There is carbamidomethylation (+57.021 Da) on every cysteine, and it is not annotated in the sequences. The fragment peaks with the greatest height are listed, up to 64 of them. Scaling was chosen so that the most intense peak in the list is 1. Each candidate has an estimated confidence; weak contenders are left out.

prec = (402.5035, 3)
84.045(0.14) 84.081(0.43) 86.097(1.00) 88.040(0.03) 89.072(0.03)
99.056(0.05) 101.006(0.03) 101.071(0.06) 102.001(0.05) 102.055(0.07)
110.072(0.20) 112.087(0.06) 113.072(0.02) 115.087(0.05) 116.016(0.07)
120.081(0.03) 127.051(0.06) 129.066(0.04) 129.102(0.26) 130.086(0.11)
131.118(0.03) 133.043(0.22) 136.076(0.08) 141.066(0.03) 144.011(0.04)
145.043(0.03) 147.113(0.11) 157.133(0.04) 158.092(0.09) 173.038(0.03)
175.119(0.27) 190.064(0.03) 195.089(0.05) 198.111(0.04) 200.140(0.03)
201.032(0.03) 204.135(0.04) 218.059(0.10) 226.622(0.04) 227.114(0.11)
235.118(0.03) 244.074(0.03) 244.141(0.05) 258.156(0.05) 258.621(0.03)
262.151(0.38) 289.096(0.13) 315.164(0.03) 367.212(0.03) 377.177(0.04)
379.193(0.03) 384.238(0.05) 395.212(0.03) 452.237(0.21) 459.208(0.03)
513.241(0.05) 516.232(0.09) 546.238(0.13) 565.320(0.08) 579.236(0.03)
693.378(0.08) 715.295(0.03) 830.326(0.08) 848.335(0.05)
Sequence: CGACGAIGHM[Oxidation]R
Confidence: 0.99
Molecular formula: C45H76N18O15S3
Theoretical neutral mass: 1204.4900 Da
Precursor error: -1.1 ppm
Bonds covered: 7 of 10
Observed mass: 1204.489 Da
What each peak is: [(86.10, "imm L/I"), (110.07, "imm H"), (112.09, "imm R-NH3"), (133.04, "a(1)"), (158.09, "y(1)-NH3"), (175.12, "y(1)"), (190.06, "a(2)"), (218.06, "b(2)"), (226.62, "y(4)-CH4SO 2+"), (258.16, "y(2)-CH4SO"), (258.62, "y(4) 2+"), (289.10, "b(3)"), (315.16, "y(5) 2+"), (379.19, "y(7) 2+"), (395.21, "y(3)-CH4SO"), (452.24, "y(4)-CH4SO"), (459.21, "y(3)"), (516.23, "y(4)"), (565.32, "y(5)-CH4SO"), (693.38, "y(7)-CH4SO")]

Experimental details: Species sampled: Homo sapiens. Conditions of this sample: strain: Flp-In T-REx HEK293; material: cell lysate; genotype: stable expression of EGFP-CALCOCO1; treatment: bait: EGFP-CALCOCO1; extract: GFP immunoprecipitate. enzyme=trypsin. Spectra were acquired by HCD fragmentation; the instrument was Q Exactive.